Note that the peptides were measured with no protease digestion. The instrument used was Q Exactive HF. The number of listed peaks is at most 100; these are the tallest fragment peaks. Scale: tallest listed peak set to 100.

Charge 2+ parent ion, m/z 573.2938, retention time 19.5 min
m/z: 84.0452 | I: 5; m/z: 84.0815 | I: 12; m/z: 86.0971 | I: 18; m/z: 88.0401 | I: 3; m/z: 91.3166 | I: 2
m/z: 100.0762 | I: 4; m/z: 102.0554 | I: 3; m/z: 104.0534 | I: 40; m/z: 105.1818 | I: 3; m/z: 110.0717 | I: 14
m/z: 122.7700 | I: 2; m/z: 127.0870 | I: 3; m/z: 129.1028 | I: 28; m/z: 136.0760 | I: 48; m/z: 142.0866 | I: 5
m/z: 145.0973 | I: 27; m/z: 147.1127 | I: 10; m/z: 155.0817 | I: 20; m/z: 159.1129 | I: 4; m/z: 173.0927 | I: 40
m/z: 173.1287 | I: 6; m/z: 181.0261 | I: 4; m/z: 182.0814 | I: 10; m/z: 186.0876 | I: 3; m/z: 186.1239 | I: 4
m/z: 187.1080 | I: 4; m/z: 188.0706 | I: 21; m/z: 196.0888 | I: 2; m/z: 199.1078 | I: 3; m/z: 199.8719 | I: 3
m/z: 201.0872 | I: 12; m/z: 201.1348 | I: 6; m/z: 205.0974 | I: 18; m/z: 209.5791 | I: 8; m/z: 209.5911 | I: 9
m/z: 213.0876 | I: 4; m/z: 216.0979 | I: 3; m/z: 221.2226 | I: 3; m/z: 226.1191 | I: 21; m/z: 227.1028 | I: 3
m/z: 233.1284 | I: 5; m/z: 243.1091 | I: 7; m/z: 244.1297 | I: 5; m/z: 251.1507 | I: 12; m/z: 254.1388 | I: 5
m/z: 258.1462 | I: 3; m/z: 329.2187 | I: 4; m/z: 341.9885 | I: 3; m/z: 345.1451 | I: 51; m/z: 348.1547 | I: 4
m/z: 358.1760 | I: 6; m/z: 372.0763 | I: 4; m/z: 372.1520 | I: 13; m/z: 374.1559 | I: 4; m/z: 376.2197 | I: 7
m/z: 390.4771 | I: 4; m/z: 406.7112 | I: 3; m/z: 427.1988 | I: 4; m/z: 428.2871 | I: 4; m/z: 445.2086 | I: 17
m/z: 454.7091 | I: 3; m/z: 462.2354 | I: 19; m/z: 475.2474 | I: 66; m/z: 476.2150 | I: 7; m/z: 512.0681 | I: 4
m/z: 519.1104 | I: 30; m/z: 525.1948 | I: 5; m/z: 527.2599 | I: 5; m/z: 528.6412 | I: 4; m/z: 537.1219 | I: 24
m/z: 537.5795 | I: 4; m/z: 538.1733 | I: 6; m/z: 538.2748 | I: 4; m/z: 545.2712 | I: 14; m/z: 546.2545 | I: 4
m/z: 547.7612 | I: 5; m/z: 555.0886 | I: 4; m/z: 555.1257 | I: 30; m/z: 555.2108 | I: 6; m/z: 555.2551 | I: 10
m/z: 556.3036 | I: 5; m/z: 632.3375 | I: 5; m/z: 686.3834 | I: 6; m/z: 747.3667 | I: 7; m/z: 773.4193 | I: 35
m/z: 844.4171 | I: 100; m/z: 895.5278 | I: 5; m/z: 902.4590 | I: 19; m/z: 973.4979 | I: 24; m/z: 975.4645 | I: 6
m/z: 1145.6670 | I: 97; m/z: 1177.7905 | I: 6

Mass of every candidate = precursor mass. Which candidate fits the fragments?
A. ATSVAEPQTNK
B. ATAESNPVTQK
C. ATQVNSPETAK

Answer: B

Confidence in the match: near certain, 99%
Peak assignments:
mz,ion
173.09,b2
773.42,y7
129.10,y1-H2O
145.10,a2
973.50,y9
226.12,b3-H2O
155.08,b2-H2O
902.46,y8
84.08,imm K-NH3
147.11,y1
376.22,y3
686.38,y6
244.13,b3
84.05,imm E-H2O
258.15,y2-NH3
102.06,imm E
Further peaks fit a co-eluting peptide: ATMPDNTAAQK, charge 2, m/z 574.27; its peaks: y6 632.34, y7 747.37, y8 844.42, y9 975.46